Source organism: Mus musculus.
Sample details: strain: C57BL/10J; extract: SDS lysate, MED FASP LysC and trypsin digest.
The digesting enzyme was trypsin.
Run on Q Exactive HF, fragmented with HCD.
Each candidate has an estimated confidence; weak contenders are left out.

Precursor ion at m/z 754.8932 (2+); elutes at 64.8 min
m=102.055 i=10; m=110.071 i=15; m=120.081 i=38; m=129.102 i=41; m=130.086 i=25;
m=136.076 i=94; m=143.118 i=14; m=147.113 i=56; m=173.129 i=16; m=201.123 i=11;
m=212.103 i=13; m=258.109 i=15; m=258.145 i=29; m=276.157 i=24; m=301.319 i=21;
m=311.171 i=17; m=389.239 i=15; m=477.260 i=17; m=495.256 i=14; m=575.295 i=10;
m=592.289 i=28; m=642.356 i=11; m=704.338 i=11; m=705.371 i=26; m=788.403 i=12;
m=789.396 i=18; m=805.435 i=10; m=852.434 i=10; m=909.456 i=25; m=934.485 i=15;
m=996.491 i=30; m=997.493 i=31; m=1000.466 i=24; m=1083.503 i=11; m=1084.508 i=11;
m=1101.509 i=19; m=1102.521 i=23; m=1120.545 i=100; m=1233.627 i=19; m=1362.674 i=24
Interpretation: GIMYRAIEADIEK, 0.90
Calculated monoisotopic mass: 1507.7705 Da; Error: +0.9 ppm; Explained intensity: 56%; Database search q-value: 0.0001; Order not shown by the fragments: G1-I7, A9-D10
Fragment annotation: imm E at 102.055 | y1-H2O at 129.102 | y1-NH3 at 130.086 | imm Y at 136.076 | a2 at 143.118 | y1 at 147.113 | y2-H2O at 258.145 | y2 at 276.157 | y3 at 389.239 | y5 at 575.295 | y6 at 704.338 | b7-NH3 at 788.403 | b7 at 805.435 | b8 at 934.485 | b10-H2O at 1102.521 | b10 at 1120.545 | b11 at 1233.627 | b12 at 1362.674